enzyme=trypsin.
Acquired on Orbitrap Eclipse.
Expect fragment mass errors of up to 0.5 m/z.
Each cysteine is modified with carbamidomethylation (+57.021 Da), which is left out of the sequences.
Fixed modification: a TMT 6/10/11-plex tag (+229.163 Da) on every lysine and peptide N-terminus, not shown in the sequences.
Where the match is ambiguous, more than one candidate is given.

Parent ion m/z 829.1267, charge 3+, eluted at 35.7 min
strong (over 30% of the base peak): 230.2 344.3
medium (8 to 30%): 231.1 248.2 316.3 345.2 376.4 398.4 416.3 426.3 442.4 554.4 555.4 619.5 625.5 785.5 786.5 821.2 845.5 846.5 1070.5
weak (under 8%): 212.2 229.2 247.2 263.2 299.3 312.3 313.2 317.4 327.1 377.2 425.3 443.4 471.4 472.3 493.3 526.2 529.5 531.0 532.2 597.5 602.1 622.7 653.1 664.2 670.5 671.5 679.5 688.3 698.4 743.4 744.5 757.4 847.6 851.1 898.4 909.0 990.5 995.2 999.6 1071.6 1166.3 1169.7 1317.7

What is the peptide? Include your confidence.
NPNDDLTAVGGKPEGWK
Match confidence: 99%

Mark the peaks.
ion	m/z
a1	316.3
b1	344.3
y1	376.4
y1 13C	377.2
y6^2+	602.1
y3	619.5
b4	670.5
b5	785.5
b12^2+	821.2
y5	845.5
y5 13C	846.5
y12^2+	851.1
b6	898.4
b7	999.6
b8	1070.5
b9	1169.7

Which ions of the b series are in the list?
b1, b4, b5, b6, b7, b8, b9 and b12.

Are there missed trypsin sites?
Count: 0.

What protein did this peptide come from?
Mucin-2 (Fcgbp, E9Q9C6), residues 1797 to 1813 (not unique: other genes encoding it, 1).

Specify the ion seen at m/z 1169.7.
The peak at m/z 1169.7 belongs to b9, i.e. the first 9 residues (NPNDDLTAV), charge 1+.